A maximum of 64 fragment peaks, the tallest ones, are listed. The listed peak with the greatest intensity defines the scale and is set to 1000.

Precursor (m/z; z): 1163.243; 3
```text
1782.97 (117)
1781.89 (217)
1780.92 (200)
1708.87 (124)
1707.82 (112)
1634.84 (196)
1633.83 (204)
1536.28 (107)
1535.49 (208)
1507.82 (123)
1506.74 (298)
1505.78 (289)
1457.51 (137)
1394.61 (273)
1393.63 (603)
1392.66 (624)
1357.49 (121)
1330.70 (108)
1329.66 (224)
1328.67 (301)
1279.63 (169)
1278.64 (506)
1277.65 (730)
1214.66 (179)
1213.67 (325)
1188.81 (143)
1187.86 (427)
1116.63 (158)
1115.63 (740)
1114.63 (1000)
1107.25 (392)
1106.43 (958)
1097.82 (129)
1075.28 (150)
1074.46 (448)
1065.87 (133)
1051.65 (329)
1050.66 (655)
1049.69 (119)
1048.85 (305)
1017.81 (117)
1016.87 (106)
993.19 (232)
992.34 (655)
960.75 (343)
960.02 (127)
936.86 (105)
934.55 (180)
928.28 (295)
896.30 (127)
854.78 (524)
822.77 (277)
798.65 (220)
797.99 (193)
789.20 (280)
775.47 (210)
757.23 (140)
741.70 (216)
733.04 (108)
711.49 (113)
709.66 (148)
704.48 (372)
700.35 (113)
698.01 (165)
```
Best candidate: (itraq8)-QRDTEM(ox)GQQSLLFQIDYPEIAEGVM(ox)PR
Probability: 99%
PTMs: an iTRAQ 8-plex tag on the N-terminus, oxidation on M6 and oxidation on M25
Molecular formula: C143[13C]7H239N40[15N]O50S2
Theoretical neutral mass: 3486.7066 Da
Matched intensity: 59%
Cleavages seen: 12 of 26
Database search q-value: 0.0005
Order taken from the database: Q1-E5, M6-Q9, S10-L11, P18-I20, A21-E22, G23-V24, M25-R27
Peak labels: b9 2+ = 698.01, b3 or y6 = 704.48, y7 = 775.47, b11 2+ = 797.99, b12 2+ = 854.78, b13 2+ = 928.28, b5 = 934.55, b14 2+ = 992.34, b15 2+ = 1048.85, b16 2+ = 1106.43, y10 = 1114.63, y10 isotope = 1115.63, b17 2+ = 1187.86, y11 = 1277.65, y11 isotope = 1278.64, b20 2+ = 1357.49, y12 = 1392.66, y12 isotope = 1393.63, b22 2+ = 1457.51, y13 = 1505.78, y13 isotope = 1506.74, b24 2+ = 1535.49, y14 = 1633.83, y14 isotope = 1634.84, b12 = 1707.82, b12 isotope = 1708.87, y15 = 1780.92, y15 isotope = 1781.89

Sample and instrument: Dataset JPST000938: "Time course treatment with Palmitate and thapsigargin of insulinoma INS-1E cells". This one is from Rattus rattus. Conditions of this sample: material: INS-1E insulinoma cells; strain: INS-1E. Peptides were produced with trypsin as the protease. The instrument in this experiment was LTQ Orbitrap Velos; ions were fragmented by CID. MS2 resolution: low (0.5 m/z tolerance).